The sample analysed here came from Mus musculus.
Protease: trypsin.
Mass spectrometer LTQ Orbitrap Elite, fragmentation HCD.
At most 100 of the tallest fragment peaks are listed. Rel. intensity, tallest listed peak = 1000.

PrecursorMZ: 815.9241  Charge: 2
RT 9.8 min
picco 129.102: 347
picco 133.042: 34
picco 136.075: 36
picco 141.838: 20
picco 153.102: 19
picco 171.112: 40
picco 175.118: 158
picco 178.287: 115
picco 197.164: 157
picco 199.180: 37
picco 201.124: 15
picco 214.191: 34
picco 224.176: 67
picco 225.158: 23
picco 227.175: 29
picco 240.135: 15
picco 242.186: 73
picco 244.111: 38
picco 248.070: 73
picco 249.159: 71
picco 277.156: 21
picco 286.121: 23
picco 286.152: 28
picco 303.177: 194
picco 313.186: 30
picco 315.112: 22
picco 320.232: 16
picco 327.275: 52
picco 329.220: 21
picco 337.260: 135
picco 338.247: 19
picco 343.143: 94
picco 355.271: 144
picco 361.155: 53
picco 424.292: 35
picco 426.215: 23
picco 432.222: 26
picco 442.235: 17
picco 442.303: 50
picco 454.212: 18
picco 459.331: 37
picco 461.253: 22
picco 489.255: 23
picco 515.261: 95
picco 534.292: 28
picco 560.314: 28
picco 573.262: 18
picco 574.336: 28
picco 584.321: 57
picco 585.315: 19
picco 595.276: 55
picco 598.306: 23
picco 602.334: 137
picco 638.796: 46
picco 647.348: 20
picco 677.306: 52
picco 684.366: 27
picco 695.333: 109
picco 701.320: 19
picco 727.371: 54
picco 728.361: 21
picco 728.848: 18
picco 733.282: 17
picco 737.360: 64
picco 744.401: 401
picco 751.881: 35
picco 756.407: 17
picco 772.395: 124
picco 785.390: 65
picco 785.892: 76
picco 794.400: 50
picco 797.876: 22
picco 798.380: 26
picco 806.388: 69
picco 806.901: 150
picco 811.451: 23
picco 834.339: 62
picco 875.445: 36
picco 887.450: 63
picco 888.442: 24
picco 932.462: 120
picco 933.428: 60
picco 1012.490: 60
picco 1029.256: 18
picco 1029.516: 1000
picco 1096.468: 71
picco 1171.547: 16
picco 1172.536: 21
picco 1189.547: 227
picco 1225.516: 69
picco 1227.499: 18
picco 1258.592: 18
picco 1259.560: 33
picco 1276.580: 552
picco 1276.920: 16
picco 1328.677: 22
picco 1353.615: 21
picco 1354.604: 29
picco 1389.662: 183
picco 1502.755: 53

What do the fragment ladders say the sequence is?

A neutral mass of 1629.834 Da follows from the precursor at m/z 815.9241 with charge 2+.

y-ion series, C-terminus onward, starting at 19.018 (water plus a proton):
y1 175.118: +156.100 = R
y2 303.177: +128.059 = Q
y3 432.222: +129.045 = E
y4 560.314: +128.092 = K
y5 647.348: +87.034 = S
y6 744.401: +97.053 = P
y7 875.445: +131.044 = M
y8 932.462: +57.017 = G
y9 1029.516: +97.054 = P
y10 1189.547: +160.031 = C(+57.02)
y11 1276.580: +87.033 = S
y12 1389.662: +113.082 = L/I
y13 1502.755: +113.093 = L/I
From the final y ion to the whole peptide (MH+): 128.09 = K

b series read N-terminus first; origin at a proton (1.007):
b2 242.186: +241.179 = a gap that could be K + L/I
b3 355.271: +113.085 = L/I
b4 442.303: +87.032 = S
b5 602.334: +160.031 = C(+57.02)
b7 756.407: +154.073 = a gap that could be G + P
b8 887.450: +131.043 = M
b(n) 1328.677: +441.227 = a gap, not read here
Delta mass, final b ion to full peptide (MH+ minus water): 284.15 = a gap that could be Q + R

The peptide in the match is KLISC[Carbamidomethyl]PGMPSKEQR, at 1629.833 Da by calculation. The steps do not tell L from I, so the letters chosen there are not shown by the ladders.

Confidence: 0.99
Annotation: immonium C(cam) at 133.042, y1 at 175.118, int LI-28 at 199.180, int IS at 201.124, a2 at 214.191, b2-18 at 224.176, b2-17 at 225.158, int LI at 227.175, b2 at 242.186, int SC[Carbamidomethyl] at 248.070, int PGM at 286.121, y2-17 at 286.152, y2 at 303.177, int PSK at 313.186, int C[Carbamidomethyl]PG at 315.112, a3 at 327.275, b3-18 at 337.260, b3-17 at 338.247, int ISC[Carbamidomethyl]-18 at 343.143, b3 at 355.271, int ISC[Carbamidomethyl] at 361.155, b4-18 at 424.292, y3 at 432.222, b4 at 442.303, y9(2+) at 515.261, y4 at 560.314, a5 at 574.336, b5-18 at 584.321, y10(2+) at 595.276, int PGMPSK at 598.306, b5 at 602.334, y11(2+) at 638.796, y5 at 647.348, y12(2+) at 695.333, y6-17 at 727.371, y6 at 744.401, y13(2+) at 751.881, b7 at 756.407, y7 at 875.445, b8 at 887.450, y8 at 932.462, y9-17 at 1012.490, y9 at 1029.516, y10 at 1189.547, y11-17 at 1259.560, y11 at 1276.580, b12 at 1328.677, y12 at 1389.662, y13 at 1502.755